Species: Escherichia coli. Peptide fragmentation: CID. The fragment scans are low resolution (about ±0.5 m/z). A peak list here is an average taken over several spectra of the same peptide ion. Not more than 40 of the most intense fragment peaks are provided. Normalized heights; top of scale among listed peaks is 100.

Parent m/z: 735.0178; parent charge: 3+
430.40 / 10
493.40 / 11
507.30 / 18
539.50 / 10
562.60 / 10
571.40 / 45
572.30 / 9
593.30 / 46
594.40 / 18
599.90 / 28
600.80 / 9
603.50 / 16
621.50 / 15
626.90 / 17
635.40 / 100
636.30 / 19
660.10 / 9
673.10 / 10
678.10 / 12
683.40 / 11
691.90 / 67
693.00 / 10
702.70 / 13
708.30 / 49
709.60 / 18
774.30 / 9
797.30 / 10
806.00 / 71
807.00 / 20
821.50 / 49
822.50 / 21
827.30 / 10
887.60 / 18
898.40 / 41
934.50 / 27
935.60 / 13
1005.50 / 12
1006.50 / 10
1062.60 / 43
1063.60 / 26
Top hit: M(+15.99)YQHHNWQGALLDYPVSK, very high, 98%
Formula: C100H143N27O28S | Calculated monoisotopic mass: 2202.0317 Da | Intensity explained: 69% | Bonds covered: 9 of 17 | Source protein: Oxaloacetate tautomerase YcgM (ycgM, P76004) | Protein positions: 1-18 | Organism: Escherichia coli | Order not shown by the fragments: M1-N6, P15-K18
Assignments:
ion	m/z
y5	593.30
y6	708.30
y7	821.50
y8	934.50
y9	1005.50
y10	1062.60
b6	827.30
b7^2+	507.30
b8^2+	571.40
b9^2+	599.90
b10^2+	635.40
b11^2+	691.90
b13^2+	806.00
b14^2+	887.60
y5 isotope	594.40
y7 isotope	822.50
y8 isotope	935.60
y10 isotope	1063.60